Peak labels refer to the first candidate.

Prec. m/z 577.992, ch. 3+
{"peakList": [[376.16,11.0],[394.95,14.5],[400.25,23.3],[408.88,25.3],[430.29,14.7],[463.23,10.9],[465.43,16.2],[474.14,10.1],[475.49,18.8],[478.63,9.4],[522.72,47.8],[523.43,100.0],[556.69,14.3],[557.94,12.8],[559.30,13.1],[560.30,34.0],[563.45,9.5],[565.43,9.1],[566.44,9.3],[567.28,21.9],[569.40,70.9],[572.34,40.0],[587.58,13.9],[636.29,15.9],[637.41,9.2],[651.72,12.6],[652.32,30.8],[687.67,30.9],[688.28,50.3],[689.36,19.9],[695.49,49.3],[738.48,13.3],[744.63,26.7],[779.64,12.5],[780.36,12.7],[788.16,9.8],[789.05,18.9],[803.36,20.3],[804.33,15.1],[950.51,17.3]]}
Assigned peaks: b5^2 = 408.88, y4 = 430.29, b6^2 or b2-H2O = 465.43, b7^2 = 522.72, y5 = 559.30, prec-H2O^3 = 572.34, b8^2 = 587.58, b4-NH3 = 636.29, b9^2 = 652.32, b10^2 = 687.67, y6 = 688.28, y6 13C = 689.36, b12^2 = 779.64, y7 = 803.36
Hits:
#1 [TMT6plex]-RPAVYIDEEALAR (99%)
Explained intensity: 38%
Protein match: Laforin (EPM2A, O95278)
Position in protein: 300-312
Organism: Homo sapiens
Order not fixed by the main ion series: R1-Y5, L11-A12

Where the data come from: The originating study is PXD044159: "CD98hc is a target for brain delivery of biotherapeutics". Origin (species): Homo sapiens. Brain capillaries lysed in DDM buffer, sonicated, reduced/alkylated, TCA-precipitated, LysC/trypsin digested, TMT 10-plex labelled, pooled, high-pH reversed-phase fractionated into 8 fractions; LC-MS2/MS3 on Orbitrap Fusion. The protease here was trypsin. Mass spectrometer: Orbitrap Fusion. Fragmentation method: CID. Low-resolution MS/MS; allow 0.5 m/z on fragment masses.